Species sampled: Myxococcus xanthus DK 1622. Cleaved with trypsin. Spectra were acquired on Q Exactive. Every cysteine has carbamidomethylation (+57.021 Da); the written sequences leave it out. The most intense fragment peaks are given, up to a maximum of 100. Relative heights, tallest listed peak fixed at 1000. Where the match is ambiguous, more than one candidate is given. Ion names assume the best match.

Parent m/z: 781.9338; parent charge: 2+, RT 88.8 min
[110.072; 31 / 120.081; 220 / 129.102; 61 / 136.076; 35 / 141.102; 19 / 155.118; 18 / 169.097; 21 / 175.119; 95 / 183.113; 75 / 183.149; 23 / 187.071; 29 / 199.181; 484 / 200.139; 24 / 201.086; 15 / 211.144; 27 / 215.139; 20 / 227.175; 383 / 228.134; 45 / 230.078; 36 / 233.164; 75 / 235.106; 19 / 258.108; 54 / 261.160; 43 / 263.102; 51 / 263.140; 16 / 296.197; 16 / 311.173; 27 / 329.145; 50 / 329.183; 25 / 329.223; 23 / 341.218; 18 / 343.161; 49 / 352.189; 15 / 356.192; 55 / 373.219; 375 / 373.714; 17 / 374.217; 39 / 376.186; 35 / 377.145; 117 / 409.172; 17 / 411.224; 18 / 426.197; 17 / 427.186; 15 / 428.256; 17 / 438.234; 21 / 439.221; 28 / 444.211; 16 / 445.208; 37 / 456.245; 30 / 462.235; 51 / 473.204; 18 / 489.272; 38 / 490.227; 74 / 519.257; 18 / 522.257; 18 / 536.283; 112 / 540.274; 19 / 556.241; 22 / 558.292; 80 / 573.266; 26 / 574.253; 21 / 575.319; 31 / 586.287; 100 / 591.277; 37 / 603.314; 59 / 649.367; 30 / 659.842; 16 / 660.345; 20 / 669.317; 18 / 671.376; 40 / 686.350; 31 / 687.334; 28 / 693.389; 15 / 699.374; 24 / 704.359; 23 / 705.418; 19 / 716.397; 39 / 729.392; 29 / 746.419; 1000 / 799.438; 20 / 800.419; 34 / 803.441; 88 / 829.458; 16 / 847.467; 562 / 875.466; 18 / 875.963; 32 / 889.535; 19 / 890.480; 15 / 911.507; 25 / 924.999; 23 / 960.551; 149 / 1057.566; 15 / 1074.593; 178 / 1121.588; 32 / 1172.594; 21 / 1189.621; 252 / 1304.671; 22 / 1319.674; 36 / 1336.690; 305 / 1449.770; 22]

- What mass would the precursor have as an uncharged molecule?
  The m/z less the proton mass (1.00728), all multiplied by 2, is 1561.853 Da.

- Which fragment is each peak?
  175.119,y1
373.219,y3
536.283,y4
649.367,y5
746.419,y6
373.714,y6 2+
847.467,y7
960.551,y8
1074.593,y9
1189.621,y10
1336.690,y11
1449.770,y12
227.175,b2
489.272,b4
603.314,b5
716.397,b6
356.192,y3-NH3
519.257,y4-NH3
729.392,y6-NH3
829.458,y7-H2O
1057.566,y9-NH3
1172.594,y10-NH3
1319.674,y11-NH3
659.842,y11-H2O 2+
586.287,b5-NH3
699.374,b6-NH3
799.438,b7-H2O
800.419,b7-NH3
199.181,a2
575.319,a5
183.149,PL-CO internal
200.139,NL-CO internal
211.144,PL internal
215.139,LT internal
228.134,NL internal
230.078,DN internal
233.164,LF-CO internal
235.106,FD-CO internal
261.160,LF internal
263.102,FD internal
311.173,NLT-H2O internal
329.183,NLT internal
343.161,DNL internal
376.186,LFD internal
377.145,FDN internal
444.211,DNLT internal
490.227,LFDN internal
120.081,immonium F
136.076,immonium Y
660.345,y11-H2O 2+ iso1

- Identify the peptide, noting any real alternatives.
  ILFDNLTPLYPTR - high

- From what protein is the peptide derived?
  Transcription termination factor Rho (rho, Q1D0P8), residues 136 to 148.

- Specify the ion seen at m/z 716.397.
  The identity of the m/z 716.397 peak is b6: the first 6 residues (ILFDNL), charge 1+.

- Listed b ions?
  b2, b4, b5 and b6.